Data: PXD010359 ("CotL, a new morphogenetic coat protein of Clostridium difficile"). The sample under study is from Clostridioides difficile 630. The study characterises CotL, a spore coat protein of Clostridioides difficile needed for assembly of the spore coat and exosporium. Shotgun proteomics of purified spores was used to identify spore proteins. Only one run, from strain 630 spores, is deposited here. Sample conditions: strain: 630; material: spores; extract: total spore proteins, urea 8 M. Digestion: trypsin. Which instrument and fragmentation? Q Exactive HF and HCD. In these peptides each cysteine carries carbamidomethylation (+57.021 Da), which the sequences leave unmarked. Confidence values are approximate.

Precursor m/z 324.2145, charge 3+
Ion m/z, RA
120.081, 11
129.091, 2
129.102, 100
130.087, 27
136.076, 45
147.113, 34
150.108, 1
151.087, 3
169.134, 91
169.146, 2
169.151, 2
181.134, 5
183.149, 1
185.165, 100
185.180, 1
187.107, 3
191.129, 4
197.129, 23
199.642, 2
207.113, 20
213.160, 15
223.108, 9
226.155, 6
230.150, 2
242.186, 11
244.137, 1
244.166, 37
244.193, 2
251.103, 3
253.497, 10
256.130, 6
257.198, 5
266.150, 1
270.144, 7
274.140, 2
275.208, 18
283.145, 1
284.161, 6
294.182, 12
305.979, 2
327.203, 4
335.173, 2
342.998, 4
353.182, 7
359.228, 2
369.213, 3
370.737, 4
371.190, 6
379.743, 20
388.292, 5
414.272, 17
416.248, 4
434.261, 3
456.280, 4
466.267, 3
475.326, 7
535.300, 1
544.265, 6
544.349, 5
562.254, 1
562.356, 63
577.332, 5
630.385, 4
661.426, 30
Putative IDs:
1. VIPVSSLKK	confident
PTMs: none
Elemental formula: C45H83N11O12
Calculated mass: 969.6223 Da
Explained intensity: 55%
Bond coverage: 7 of 8
Protein match: Probable GTP-binding protein EngB (engB, Q180E5)
Protein's organism: Clostridioides difficile
Measured neutral mass: 969.622 Da
Ions assigned: y1-18 at 129.102, y1-17 at 130.087, y1 at 147.113, a2 at 185.165, b2 at 213.160, y7^3 at 253.497, internal VSS-18 at 256.130, y2-18 at 257.198, internal PVS-18 at 266.150, internal VSS at 274.140, y2 at 275.208, internal PVS at 284.161, y7-18^2 at 370.737, internal PVSS at 371.190, y7^2 at 379.743, y3 at 388.292, internal SSLK at 416.248, y4 at 475.326, y5-18 at 544.349, y5 at 562.356, y6 at 661.426